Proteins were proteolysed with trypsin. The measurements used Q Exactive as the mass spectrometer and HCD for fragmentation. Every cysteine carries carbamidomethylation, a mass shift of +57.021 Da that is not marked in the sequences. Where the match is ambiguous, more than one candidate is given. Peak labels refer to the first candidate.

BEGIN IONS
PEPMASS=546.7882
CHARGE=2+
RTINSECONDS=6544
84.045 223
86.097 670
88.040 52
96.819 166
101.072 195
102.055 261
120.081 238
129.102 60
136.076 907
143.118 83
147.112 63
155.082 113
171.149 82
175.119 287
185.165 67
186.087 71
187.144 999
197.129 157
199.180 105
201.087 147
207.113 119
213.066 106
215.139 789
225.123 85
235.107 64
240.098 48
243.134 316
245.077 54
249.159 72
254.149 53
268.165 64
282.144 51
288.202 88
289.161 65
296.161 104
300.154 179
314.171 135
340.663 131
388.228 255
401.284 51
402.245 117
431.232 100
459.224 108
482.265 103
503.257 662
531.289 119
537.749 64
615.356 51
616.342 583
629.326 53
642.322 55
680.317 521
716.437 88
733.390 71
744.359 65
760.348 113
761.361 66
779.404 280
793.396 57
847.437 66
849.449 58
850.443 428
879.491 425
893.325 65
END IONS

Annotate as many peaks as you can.
84.045 = Imm-E-18, 86.097 = Imm-L/I, 102.055 = a1, 136.076 = Imm-Y, 175.119 = y1, 207.113 = AY-28 internal, 215.139 = a2, 225.123 = b2-18, 235.107 = AY internal, 243.134 = b2, 296.161 = b3-18, 314.171 = b3, 388.228 = y4, 459.224 = b4-18, 482.265 = y9^2, 503.257 = y5, 616.342 = y6, 744.359 = b7-18, 779.404 = y7, 850.443 = y8

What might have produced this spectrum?
ELAYLN(+0.98)GGVR (0.99)

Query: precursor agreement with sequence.
+0.7 ppm, based on a calculated m/z of 546.7878.